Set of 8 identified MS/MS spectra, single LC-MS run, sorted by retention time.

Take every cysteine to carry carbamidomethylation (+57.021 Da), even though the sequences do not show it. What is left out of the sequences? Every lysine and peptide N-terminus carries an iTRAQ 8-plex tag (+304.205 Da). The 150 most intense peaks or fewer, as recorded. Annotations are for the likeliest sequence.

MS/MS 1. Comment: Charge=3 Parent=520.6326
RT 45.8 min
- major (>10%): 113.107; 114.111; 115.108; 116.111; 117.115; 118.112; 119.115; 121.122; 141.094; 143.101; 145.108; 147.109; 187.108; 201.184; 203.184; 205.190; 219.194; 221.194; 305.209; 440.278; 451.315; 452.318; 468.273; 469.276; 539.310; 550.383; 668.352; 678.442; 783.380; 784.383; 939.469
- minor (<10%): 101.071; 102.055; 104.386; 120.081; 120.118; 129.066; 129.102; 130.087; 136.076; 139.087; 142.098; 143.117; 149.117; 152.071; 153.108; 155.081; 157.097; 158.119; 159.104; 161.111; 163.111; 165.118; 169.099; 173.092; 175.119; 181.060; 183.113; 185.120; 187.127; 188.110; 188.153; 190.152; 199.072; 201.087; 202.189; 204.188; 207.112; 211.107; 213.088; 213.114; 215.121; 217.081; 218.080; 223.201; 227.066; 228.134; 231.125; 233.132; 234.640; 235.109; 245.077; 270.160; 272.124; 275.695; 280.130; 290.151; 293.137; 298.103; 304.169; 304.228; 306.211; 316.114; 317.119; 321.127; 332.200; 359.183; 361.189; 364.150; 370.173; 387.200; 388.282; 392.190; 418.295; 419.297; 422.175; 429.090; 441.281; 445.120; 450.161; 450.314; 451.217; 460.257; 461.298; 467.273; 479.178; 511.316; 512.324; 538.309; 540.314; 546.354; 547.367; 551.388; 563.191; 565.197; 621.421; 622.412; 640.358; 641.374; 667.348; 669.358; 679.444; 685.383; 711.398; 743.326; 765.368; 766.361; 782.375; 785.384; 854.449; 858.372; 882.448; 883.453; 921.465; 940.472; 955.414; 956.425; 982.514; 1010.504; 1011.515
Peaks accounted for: 451.315: y_1; 550.383: y_2; 275.695: y_2(2+); 621.421: y_3; 678.442: y_4; 468.273: b_1; 539.310: b_2; 668.352: b_3; 783.380: b_4; 882.448: b_5; 939.469: b_6; 1010.504: b_7; 765.368: b_4-18; 921.465: b_6-18; 440.278: a_1; 511.316: a_2; 640.358: a_3; 854.449: a_5; 982.514: a_7; 101.071: GA-28 internal; 129.066: GA internal; 129.102: VG-28 internal; 157.097: VG internal; 173.092: AE-28 internal; 201.087: AE internal; 217.081: ED-28 internal; 227.066: ED-18 internal; 228.134: VGA internal; 245.077: ED internal; 272.124: DVG internal; 298.103: AED-18 internal; 316.114: AED internal; 102.055: immonium E; 136.076: immonium Y; 305.209: intact tag; 113.107: reporter; 114.111: reporter; 115.108: reporter; 116.111: reporter; 117.115: reporter; 118.112: reporter; 119.115: reporter; 120.118: reporter; 121.122: reporter; 306.211: intact tag M+1; 317.119: AED internal M+1; 441.281: a_1 M+1; 452.318: y_1 M+1; 469.276: b_1 M+1; 512.324: a_2 M+1; 540.314: b_2 M+1; 551.388: y_2 M+1; 669.358: b_3 M+1; 679.444: y_4 M+1; 766.361: b_4-18 M+1; 784.383: b_4 M+1; 785.384: b_4 M+2; 883.453: b_5 M+1; 940.472: b_6 M+1; 1011.515: b_7 M+1
Hits:
1. YAEDVGAVK | 0.99
Elemental formula: C56[13C]14H114N16[15N]2O21 | Cleavages seen: 8 of 8

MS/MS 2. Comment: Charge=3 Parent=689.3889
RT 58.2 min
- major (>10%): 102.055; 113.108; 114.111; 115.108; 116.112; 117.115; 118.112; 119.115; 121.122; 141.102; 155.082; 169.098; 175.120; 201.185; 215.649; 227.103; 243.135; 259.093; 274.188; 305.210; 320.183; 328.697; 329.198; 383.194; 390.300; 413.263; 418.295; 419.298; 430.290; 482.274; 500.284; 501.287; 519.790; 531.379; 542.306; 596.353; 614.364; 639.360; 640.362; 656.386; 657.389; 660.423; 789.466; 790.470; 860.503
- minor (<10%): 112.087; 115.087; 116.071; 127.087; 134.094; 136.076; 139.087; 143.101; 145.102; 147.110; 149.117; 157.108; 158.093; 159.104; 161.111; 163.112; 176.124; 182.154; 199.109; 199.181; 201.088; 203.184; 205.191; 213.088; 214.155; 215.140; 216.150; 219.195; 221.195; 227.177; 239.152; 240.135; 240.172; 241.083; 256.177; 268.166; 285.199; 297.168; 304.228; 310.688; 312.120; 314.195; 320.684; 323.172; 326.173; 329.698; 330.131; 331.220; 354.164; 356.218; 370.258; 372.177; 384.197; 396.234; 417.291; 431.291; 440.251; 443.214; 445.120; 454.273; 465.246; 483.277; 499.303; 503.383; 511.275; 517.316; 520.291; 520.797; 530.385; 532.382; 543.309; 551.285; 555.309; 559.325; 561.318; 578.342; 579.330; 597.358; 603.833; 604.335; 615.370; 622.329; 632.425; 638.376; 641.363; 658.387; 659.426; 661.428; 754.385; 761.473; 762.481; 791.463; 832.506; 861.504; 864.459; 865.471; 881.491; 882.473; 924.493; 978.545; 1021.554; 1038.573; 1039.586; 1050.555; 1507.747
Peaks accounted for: 175.120: y_1; 331.220: y_2; 430.290: y_3; 215.649: y_3(2+); 559.325: y_4; 656.386: y_5; 328.697: y_5(2+); 1038.573: y_9; 519.790: y_9(2+); 555.309: y_10(2+); 603.833: y_11(2+); 639.360: y_12(2+); 418.295: b_1; 531.379: b_2; 660.423: b_3; 789.466: b_4; 860.503: b_5; 157.108: y_1-18; 158.093: y_1-17; 314.195: y_2-17; 413.263: y_3-17; 542.306: y_4-17; 638.376: y_5-18; 320.183: y_5-17(2+); 754.385: y_6-17; 924.493: y_8-17; 1021.554: y_9-17; 511.275: y_9-17(2+); 390.300: a_1; 503.383: a_2; 632.425: a_3; 761.473: a_4; 832.506: a_5; 127.087: PG-28 internal; 141.102: AP-28 internal; 155.082: PG internal; 169.098: AP internal; 199.109: PE-28 internal; 201.088: EA internal; 213.088: DP internal; 215.140: IE-28 internal; 227.103: PE internal; 240.135: APA internal; 241.083: EE-18 internal; 243.135: IE internal; 256.177: VR internal; 259.093: EE internal; 268.166: PGI internal; 312.120: EEA-18 internal; 323.172: PAPG internal; 326.173: IDP internal; 330.131: EEA internal; 354.164: IEE-18 internal; 372.177: IEE internal; 383.194: PGID internal; 443.214: IEEA internal; 482.274: PEVR internal; 551.285: PAPGID internal; 102.055: immonium E; 112.087: immonium R-17; 305.210: intact tag; 113.108: reporter; 114.111: reporter; 115.108: reporter; 116.112: reporter; 117.115: reporter; 118.112: reporter; 119.115: reporter; 121.122: reporter; 176.124: y_1 M+1; 216.150: y_3(2+) M+1; 320.684: y_5-17(2+) M+1; 329.198: y_5(2+) M+1; 329.698: y_5(2+) M+2; 384.197: PGID internal M+1; 419.298: b_1 M+1; 431.291: y_3 M+1; 483.277: PEVR internal M+1; 520.291: y_9(2+) M+1; 520.797: y_9(2+) M+2; 532.382: b_2 M+1; 543.309: y_4-17 M+1; 604.335: y_11(2+) M+1; 657.389: y_5 M+1; 658.387: y_5 M+2; 661.428: b_3 M+1; 762.481: a_4 M+1; 790.470: b_4 M+1; 791.463: b_4 M+2; 861.504: b_5 M+1; 1039.586: y_9 M+1
Hits:
1. IIEEAPAPGIDPEVRR | 0.99
Elemental formula: C84[13C]7H152N25[15N]O28 | Cleavages seen: 12 of 15

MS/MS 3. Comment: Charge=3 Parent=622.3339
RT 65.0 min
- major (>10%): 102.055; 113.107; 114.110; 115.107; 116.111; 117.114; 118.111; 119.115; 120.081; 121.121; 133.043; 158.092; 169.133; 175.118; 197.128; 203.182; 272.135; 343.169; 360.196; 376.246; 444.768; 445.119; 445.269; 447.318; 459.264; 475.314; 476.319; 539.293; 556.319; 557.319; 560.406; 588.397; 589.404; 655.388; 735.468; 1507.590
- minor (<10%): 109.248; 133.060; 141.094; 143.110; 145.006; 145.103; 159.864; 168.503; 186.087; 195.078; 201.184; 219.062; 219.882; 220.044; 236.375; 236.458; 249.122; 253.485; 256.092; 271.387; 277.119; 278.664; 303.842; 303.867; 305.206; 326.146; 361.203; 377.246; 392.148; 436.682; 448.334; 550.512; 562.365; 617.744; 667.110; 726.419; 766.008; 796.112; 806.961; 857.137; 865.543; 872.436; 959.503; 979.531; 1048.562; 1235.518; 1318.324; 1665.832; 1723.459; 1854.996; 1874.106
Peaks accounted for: 175.118: y_1; 360.196: y_3; 459.264: y_4; 556.319: y_5; 278.664: y_5(2+); 655.388: y_6; 726.419: y_7; 376.246: b_1; 475.314: b_2; 588.397: b_3; 735.468: b_4; 979.531: b_6; 158.092: y_1-17; 272.135: y_2-17; 343.169: y_3-17; 539.293: y_5-17; 447.318: a_2; 560.406: a_3; 169.133: VP-28 internal; 186.087: AN internal; 197.128: VP internal; 249.122: FE-28 internal; 277.119: FE internal; 392.148: FED internal; 102.055: immonium E; 133.043: immonium C(cam); 305.206: intact tag; 113.107: reporter; 114.110: reporter; 115.107: reporter; 116.111: reporter; 117.114: reporter; 118.111: reporter; 119.115: reporter; 121.121: reporter; 361.203: y_3 M+1; 377.246: b_1 M+1; 476.319: b_2 M+1; 557.319: y_5 M+1; 589.404: b_3 M+1
Hits:
1. AVIFEDCAVPVANR | 0.99
Elemental formula: C75[13C]7H133N22[15N]O24S | Cleavages seen: 11 of 13

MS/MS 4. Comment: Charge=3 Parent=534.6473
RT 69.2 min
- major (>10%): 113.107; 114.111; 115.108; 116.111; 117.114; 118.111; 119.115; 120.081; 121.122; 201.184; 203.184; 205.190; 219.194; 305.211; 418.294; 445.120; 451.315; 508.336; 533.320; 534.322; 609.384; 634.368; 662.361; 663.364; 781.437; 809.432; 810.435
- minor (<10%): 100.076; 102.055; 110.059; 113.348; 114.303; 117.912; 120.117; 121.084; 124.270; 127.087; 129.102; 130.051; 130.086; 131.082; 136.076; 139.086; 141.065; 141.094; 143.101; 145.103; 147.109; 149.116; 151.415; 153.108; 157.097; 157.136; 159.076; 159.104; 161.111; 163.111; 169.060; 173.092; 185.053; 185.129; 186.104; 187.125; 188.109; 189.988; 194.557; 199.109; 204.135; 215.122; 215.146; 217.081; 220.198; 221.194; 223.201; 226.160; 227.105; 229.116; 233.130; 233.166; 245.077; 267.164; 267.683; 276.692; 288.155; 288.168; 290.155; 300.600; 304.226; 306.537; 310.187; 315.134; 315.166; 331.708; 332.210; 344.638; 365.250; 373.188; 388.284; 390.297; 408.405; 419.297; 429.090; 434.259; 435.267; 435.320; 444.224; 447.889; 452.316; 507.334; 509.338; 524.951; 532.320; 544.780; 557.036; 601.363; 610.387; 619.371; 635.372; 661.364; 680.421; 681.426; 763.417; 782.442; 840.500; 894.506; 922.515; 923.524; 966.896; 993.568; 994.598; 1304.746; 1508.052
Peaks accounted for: 451.315: y_1; 226.160: y_1(2+); 508.336: y_2; 609.384: y_3; 680.421: y_4; 418.294: b_1; 662.361: b_3; 809.432: b_4; 922.515: b_5; 331.708: y_4-18(2+); 390.297: a_1; 634.368: a_3; 781.437: a_4; 894.506: a_5; 131.082: TG-28 internal; 141.065: TG-18 internal; 157.136: LA-28 internal; 159.076: TG internal; 173.092: AT internal; 185.129: LA internal; 217.081: DE-28 internal; 245.077: DE internal; 102.055: immonium E; 305.211: intact tag; 113.107: reporter; 114.111: reporter; 115.108: reporter; 116.111: reporter; 117.114: reporter; 118.111: reporter; 119.115: reporter; 120.117: reporter; 121.122: reporter; 332.210: y_4-18(2+) M+1; 419.297: b_1 M+1; 452.316: y_1 M+1; 509.338: y_2 M+1; 610.387: y_3 M+1; 635.372: a_3 M+1; 663.364: b_3 M+1; 681.426: y_4 M+1; 782.442: a_4 M+1; 810.435: b_4 M+1; 923.524: b_5 M+1
Hits:
1. IDEFLATGK | 0.99
Elemental formula: C59[13C]14H120N16[15N]2O21 | Cleavages seen: 7 of 8

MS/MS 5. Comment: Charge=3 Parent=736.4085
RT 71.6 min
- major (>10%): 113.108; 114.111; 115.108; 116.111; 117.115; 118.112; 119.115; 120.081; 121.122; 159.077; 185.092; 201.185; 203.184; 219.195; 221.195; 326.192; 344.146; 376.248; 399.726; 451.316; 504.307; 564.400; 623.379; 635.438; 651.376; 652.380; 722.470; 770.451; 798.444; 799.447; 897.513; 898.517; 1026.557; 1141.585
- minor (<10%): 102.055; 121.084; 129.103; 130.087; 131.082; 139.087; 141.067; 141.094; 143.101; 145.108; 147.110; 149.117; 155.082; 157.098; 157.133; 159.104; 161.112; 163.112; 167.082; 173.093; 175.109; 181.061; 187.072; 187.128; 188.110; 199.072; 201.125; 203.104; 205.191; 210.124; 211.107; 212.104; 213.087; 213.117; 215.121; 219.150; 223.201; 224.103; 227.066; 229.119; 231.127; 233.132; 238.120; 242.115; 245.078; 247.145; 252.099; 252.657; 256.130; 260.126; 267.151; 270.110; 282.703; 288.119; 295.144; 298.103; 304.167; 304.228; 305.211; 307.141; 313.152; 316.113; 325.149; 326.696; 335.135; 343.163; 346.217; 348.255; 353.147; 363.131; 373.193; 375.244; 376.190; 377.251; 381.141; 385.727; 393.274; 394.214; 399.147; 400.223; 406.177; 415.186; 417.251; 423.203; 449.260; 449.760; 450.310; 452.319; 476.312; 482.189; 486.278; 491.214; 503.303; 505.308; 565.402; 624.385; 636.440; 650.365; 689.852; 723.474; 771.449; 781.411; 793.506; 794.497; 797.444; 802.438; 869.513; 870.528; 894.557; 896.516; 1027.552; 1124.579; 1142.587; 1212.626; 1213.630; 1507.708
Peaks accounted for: 451.316: y_1; 564.400: y_2; 282.703: y_2(2+); 635.438: y_3; 722.470: y_4; 793.506: y_5; 894.557: y_6; 376.248: b_1; 504.307: b_2; 651.376: b_3; 798.444: b_4; 897.513: b_5; 1026.557: b_6; 1141.585: b_7; 1212.626: b_8; 781.411: b_4-17; 348.255: a_1; 476.312: a_2; 623.379: a_3; 770.451: a_4; 869.513: a_5; 131.082: AS-28 internal; 141.067: AS-18 internal; 155.082: AT-18 internal; 159.077: AS internal; 173.093: AT internal; 175.109: TT-28 internal; 185.092: TT-18 internal; 187.072: DA internal; 201.125: VE-28 internal; 203.104: TT internal; 211.107: VE-18 internal; 219.150: FV-28 internal; 227.066: ED-18 internal; 229.119: VE internal; 242.115: TAS-18 internal; 245.078: ED internal; 247.145: FV internal; 260.126: TAS internal; 267.151: FF-28 internal; 270.110: DAT-18 internal; 288.119: DAT internal; 295.144: FF internal; 298.103: EDA-18 internal; 316.113: EDA internal; 344.146: VED internal; 376.190: FVE internal; 394.214: FFV internal; 415.186: VEDA internal; 423.203: QFF internal; 491.214: FVED internal; 102.055: immonium E; 305.211: intact tag; 113.108: reporter; 114.111: reporter; 115.108: reporter; 116.111: reporter; 117.115: reporter; 118.112: reporter; 119.115: reporter; 121.122: reporter; 377.251: b_1 M+1; 452.319: y_1 M+1; 505.308: b_2 M+1; 565.402: y_2 M+1; 624.385: a_3 M+1; 636.440: y_3 M+1; 652.380: b_3 M+1; 723.474: y_4 M+1; 771.449: a_4 M+1; 794.497: y_5 M+1; 799.447: b_4 M+1; 870.528: a_5 M+1; 898.517: b_5 M+1; 1027.552: b_6 M+1; 1142.587: b_7 M+1; 1213.630: b_8 M+1
Hits:
1. AQFFVEDATTASALK | 0.99
Elemental formula: C86[13C]14H159N23[15N]2O30 | Cleavages seen: 14 of 14

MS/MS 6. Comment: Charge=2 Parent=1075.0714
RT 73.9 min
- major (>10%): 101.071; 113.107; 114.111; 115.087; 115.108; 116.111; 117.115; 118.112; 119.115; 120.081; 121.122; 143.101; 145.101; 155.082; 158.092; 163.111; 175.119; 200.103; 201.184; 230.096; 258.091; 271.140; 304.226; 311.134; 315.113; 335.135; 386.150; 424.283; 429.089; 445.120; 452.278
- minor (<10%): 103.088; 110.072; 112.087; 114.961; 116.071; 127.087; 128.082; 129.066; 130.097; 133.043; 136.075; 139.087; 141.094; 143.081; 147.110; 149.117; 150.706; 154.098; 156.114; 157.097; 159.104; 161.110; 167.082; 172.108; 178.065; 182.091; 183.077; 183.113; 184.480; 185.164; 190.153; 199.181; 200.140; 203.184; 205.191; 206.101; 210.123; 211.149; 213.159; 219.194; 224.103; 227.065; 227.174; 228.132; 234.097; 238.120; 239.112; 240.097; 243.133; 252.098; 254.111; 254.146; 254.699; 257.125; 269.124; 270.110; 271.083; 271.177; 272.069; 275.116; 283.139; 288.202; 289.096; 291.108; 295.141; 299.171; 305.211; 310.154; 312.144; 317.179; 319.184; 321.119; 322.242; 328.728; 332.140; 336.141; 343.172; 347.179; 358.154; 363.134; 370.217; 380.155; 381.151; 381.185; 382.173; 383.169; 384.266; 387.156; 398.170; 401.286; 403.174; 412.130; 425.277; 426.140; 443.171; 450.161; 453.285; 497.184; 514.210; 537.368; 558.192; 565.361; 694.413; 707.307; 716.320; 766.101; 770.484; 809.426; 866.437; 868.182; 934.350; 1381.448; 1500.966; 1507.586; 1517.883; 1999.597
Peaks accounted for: 175.119: y_1; 288.202: y_2; 401.286: y_3; 770.484: y_7; 452.278: b_1; 565.361: b_2; 694.413: b_3; 809.426: b_4; 866.437: b_5; 158.092: y_1-17; 271.177: y_2-17; 384.266: y_3-17; 424.283: a_1; 537.368: a_2; 101.071: immonium Q; 112.087: immonium R-17; 133.043: immonium C(cam); 305.211: intact tag; 113.107: reporter; 114.111: reporter; 115.108: reporter; 116.111: reporter; 117.115: reporter; 118.112: reporter; 119.115: reporter; 121.122: reporter; 453.285: b_1 M+1
Hits:
1. FLEDGPCQQAAQVLIR | 0.99
Elemental formula: C87[13C]7H153N26[15N]O28S | Cleavages seen: 9 of 15

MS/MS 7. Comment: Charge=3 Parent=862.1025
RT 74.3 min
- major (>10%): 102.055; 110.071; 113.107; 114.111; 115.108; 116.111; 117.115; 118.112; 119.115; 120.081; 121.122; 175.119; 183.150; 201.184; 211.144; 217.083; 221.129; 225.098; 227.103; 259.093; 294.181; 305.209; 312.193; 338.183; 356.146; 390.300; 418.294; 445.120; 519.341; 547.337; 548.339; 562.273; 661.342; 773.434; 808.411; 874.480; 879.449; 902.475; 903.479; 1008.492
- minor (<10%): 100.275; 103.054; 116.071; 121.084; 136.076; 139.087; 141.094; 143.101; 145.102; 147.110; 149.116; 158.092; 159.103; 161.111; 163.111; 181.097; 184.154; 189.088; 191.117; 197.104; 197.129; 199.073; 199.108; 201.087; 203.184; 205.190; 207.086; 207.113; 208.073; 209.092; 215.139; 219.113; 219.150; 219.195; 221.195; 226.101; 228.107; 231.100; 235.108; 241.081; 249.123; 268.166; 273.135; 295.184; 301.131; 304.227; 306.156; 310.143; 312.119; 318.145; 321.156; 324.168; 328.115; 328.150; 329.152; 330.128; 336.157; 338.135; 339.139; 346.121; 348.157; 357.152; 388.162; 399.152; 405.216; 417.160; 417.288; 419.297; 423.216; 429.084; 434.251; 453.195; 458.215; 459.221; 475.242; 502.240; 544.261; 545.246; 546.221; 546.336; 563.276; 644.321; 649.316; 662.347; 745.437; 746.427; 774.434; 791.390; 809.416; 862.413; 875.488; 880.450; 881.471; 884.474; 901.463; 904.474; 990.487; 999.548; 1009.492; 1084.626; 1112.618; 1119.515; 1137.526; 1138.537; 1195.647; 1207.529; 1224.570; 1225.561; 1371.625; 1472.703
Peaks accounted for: 175.119: y_1; 338.183: y_2; 475.242: y_3; 562.273: y_4; 661.342: y_5; 808.411: y_6; 879.449: y_7; 1008.492: y_8; 1137.526: y_9; 1224.570: y_10; 1371.625: y_11; 418.294: b_1; 547.337: b_2; 773.434: b_4; 902.475: b_5; 1112.618: b_7; 158.092: y_1-17; 321.156: y_2-17; 458.215: y_3-17; 544.261: y_4-18; 545.246: y_4-17; 644.321: y_5-17; 791.390: y_6-17; 990.487: y_8-18; 1119.515: y_9-18; 1207.529: y_10-17; 884.474: b_5-18; 1195.647: b_8-18; 390.300: a_1; 519.341: a_2; 745.437: a_4; 874.480: a_5; 1084.626: a_7; 183.150: PI-28 internal; 189.088: SE-28 internal; 191.117: AF-28 internal; 197.104: SH-28 internal; 197.129: IT-18 internal; 199.073: SE-18 internal; 199.108: EP-28 internal; 201.087: EA internal; 207.086: SH-18 internal; 207.113: FS-28 internal; 209.092: EP-18 internal; 211.144: PI internal; 215.139: IT internal; 217.083: SE internal; 219.113: AF internal; 221.129: TF-28 internal; 225.098: SH internal; 227.103: EP internal; 231.100: EE-28 internal; 235.108: FS internal; 241.081: EE-18 internal; 249.123: TF internal; 259.093: EE internal; 273.135: HY-28 internal; 294.181: PIT-18 internal; 301.131: HY internal; 306.156: VSH-18 internal; 312.119: EEA-18 internal; 312.193: PIT internal; 318.145: TFS-18 internal; 324.168: VSH internal; 328.115: SEE-18 internal; 330.128: EEA internal; 336.157: TFS internal; 338.135: EPE-18 internal; 346.121: SEE internal; 348.157: EAF internal; 356.146: EPE internal; 388.162: SHY internal; 405.216: AFVS internal; 417.160: SEEA internal; 453.195: PEEP internal; 102.055: immonium E; 110.071: immonium H; 136.076: immonium Y; 305.209: intact tag; 113.107: reporter; 114.111: reporter; 115.108: reporter; 116.111: reporter; 117.115: reporter; 118.112: reporter; 119.115: reporter; 121.122: reporter; 184.154: PI-28 internal M+1; 226.101: SH internal M+1; 228.107: EP internal M+1; 295.184: PIT-18 internal M+1; 339.139: EPE-18 internal M+1; 357.152: EPE internal M+1; 419.297: b_1 M+1; 459.221: y_3-17 M+1; 548.339: b_2 M+1; 563.276: y_4 M+1; 662.347: y_5 M+1; 746.427: a_4 M+1; 774.434: b_4 M+1; 809.416: y_6 M+1; 875.488: a_5 M+1; 880.450: y_7 M+1; 903.479: b_5 M+1; 904.474: b_5 M+2; 1009.492: y_8 M+1; 1138.537: y_9 M+1; 1225.561: y_10 M+1
Hits:
1. IEPEEPITFSEEAFVSHYR | 0.99
Elemental formula: C111[13C]7H174N27[15N]O37 | Cleavages seen: 16 of 18

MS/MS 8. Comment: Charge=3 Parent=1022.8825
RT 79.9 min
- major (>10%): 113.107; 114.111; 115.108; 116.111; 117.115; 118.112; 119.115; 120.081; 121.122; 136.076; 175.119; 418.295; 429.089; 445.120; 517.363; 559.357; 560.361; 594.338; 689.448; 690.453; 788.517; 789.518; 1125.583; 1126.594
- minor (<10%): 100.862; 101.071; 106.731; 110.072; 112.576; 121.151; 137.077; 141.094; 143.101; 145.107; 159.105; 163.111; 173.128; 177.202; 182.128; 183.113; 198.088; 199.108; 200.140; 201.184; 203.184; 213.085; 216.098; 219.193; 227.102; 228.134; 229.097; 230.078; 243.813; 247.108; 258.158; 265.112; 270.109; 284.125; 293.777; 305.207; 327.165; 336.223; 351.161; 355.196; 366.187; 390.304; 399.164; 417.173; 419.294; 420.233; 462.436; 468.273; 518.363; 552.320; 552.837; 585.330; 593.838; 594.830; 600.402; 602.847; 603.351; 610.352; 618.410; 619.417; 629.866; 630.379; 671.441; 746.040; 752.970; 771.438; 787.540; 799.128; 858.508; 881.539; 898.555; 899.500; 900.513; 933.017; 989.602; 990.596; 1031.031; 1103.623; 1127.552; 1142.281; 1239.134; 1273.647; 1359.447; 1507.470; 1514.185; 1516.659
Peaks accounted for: 175.119: y_1; 559.357: y_5; 771.438: y_7; 899.500: y_9; 1125.583: y_11; 418.295: b_1; 517.363: b_2; 618.410: b_3; 689.448: b_4; 788.517: b_5; 989.602: b_7; 1103.623: b_8; 258.158: y_2-18; 1031.031: y_19-17(2+); 600.402: b_3-18; 671.441: b_4-18; 390.304: a_1; 270.109: PDG internal; 284.125: PEG internal; 417.173: SNNT internal; 101.071: immonium Q; 136.076: immonium Y; 305.207: intact tag; 113.107: reporter; 114.111: reporter; 115.108: reporter; 116.111: reporter; 117.115: reporter; 118.112: reporter; 119.115: reporter; 121.122: reporter; 137.077: immonium Y M+1; 419.294: b_1 M+1; 518.363: b_2 M+1; 560.361: y_5 M+1; 619.417: b_3 M+1; 690.453: b_4 M+1; 789.518: b_5 M+1; 900.513: y_9 M+1; 990.596: b_7 M+1; 1126.594: y_11 M+1
Hits:
1. LVTAVSNNTVQVYTFPEGAPDGILTR | 0.90
Elemental formula: C130[13C]7H220N35[15N]O43 | Cleavages seen: 12 of 25

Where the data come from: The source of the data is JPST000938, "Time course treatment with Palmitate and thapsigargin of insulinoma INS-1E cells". Sample origin: Rattus rattus. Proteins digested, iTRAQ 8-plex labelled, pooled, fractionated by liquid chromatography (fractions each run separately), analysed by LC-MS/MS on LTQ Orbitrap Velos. The sample: material: INS-1E insulinoma cells; strain: INS-1E. Digested with trypsin. Spectra from LTQ Orbitrap Velos, fragmentation method HCD.